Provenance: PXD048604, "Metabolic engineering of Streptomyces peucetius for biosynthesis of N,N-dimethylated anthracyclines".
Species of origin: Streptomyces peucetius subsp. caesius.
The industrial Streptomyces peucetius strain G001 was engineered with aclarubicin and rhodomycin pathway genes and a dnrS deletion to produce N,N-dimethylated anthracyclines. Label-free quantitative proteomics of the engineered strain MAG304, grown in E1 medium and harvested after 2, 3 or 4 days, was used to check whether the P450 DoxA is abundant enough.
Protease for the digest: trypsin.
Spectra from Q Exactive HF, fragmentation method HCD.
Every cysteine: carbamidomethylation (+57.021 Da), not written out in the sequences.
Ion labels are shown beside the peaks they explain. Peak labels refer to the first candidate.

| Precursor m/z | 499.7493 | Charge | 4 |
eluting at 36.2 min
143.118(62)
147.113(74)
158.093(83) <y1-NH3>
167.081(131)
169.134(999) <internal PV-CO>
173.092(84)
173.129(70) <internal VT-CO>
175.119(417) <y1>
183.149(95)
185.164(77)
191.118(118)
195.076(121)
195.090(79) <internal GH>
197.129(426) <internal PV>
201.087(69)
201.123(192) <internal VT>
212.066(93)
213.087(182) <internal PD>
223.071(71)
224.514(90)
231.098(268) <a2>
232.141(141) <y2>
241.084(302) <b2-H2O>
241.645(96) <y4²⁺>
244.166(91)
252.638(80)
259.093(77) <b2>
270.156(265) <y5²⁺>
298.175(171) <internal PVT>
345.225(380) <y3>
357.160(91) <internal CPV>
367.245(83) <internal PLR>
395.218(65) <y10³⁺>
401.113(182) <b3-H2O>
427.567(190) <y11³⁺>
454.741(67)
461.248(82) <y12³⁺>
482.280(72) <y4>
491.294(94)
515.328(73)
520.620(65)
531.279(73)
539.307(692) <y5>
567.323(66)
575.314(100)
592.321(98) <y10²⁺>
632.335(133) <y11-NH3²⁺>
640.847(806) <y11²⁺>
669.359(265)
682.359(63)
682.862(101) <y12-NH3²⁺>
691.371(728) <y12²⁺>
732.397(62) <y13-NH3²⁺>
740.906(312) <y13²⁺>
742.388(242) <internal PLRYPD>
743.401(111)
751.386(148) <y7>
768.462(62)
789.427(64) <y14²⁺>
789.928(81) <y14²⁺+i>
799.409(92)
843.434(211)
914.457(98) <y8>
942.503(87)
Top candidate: EECPVTPLRYPDGHLGR [99%]
Modified residues: only the fixed ones
Chemical formula: C86H134N26O27S
Precursor mass error: +2.4 ppm
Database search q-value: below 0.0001
Source protein: Putative cytochrome P450 (cyp0879, Q70AS1)
Protein positions: 36-52
Species: Streptomyces peucetius
Order taken from the database: L8-R9, P11-D12